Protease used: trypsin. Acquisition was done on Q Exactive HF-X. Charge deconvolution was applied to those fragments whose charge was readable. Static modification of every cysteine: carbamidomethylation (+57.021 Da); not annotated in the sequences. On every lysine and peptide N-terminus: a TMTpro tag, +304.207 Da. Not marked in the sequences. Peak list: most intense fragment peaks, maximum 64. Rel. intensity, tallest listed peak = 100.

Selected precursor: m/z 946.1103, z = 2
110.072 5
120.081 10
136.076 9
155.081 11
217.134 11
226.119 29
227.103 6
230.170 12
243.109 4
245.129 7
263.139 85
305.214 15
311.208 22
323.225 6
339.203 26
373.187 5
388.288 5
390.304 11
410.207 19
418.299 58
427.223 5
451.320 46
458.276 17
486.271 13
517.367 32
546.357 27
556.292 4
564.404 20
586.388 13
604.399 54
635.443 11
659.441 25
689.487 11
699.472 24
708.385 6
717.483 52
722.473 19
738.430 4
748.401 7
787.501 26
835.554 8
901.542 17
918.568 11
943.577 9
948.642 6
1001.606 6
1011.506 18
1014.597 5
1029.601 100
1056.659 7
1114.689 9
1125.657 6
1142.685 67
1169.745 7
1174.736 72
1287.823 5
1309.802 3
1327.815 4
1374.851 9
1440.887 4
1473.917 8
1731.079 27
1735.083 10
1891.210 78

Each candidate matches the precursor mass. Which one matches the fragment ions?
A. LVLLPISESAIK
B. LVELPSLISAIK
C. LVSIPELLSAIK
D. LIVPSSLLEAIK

C - LVSIPELLSAIK.

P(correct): 99%
Assignments:
- 1891.210: precursor
- 1174.736: y8
- 418.299: b1
- 604.399: b3
- 717.483: b4
- 451.320: y1
- 517.367: b2
- 699.472: b4-H2O
- 564.404: y2
- 722.473: y4
- 305.214: cleaved tag
- 586.388: b3-H2O
- 635.443: y3
- 390.304: a1
- 689.487: a4
- 1374.851: y10
- 943.577: b6
- 835.554: y5
- 1473.917: y11
- 1056.659: b7
- 1169.745: b8
- 948.642: y6
- 1287.823: y9
- 1327.815: b10
- 1440.887: b11
- 1309.802: b10-H2O